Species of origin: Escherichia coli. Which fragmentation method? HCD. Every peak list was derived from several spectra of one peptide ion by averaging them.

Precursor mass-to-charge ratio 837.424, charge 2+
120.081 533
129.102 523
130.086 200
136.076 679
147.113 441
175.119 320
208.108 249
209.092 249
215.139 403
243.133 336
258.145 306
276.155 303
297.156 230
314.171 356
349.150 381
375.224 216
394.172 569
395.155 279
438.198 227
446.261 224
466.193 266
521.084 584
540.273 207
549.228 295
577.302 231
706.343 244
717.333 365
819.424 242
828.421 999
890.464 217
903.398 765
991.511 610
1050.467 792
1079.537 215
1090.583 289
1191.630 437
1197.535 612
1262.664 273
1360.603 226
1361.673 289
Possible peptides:
1) QPAN[+0.9840]ATVTAIEMAVEK | 99%
Chemical formula: C71H120N18O26S; Theoretical neutral mass: 1672.8342 Da; Source protein: Carbamoyl phosphate synthase large chain (carB, P00968); Location: 689-704; Organism: Escherichia coli; Residues the ladder does not order: Q1-A3
Ion assignments:
- y1-H2O, 129.102
- y1-NH3, 130.086
- y1, 147.113
- b2-H2O, 208.108
- b2-NH3, 209.092
- int IE-CO, 215.139
- int IE, 243.133
- y2-H2O, 258.145
- y2, 276.155
- b3, 297.156
- int AIE, 314.171
- y3, 375.224
- b4-H2O, 394.172
- b4-NH3, 395.155
- y4, 446.261
- b5-NH3, 466.193
- y5, 577.302
- y6, 706.343
- y7, 819.424
- prec-H2O++, 828.421
- y8, 890.464
- y9, 991.511
- b11-H2O, 1079.537
- y10, 1090.583
- y11, 1191.630
- y12, 1262.664